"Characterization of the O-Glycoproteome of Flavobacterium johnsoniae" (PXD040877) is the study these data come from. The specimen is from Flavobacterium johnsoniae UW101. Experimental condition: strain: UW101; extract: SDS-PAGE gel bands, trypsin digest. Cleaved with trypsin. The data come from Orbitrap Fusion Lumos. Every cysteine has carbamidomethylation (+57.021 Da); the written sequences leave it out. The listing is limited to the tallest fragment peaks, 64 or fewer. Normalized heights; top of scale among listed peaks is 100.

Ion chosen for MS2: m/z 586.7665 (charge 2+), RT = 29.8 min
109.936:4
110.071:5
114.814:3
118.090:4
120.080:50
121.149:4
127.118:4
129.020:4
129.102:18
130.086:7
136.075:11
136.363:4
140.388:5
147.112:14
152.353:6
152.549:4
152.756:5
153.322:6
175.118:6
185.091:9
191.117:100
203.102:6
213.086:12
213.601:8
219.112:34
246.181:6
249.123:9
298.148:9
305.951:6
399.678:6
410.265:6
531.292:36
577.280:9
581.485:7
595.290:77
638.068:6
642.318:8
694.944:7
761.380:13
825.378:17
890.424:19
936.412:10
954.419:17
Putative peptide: AFETEPGM[+15.9949]FK 0.90
Mods: oxidation on M8
Calculated mass: 1171.5220 Da
Precursor error: -3.0 ppm
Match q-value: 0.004
Observed mass: 1171.518 Da
Peak labels:
- y1, 147.11
- y5, 595.29
- y5²⁺, 298.15
- y7, 825.38
- y8, 954.42
- b2, 219.11
- y1-H2O, 129.10
- y1-NH3, 130.09
- y5-CH4SO, 531.29
- y7-CH4SO, 761.38
- y8-CH4SO, 890.42
- y8-H2O, 936.41
- a2, 191.12
- immonium F, 120.08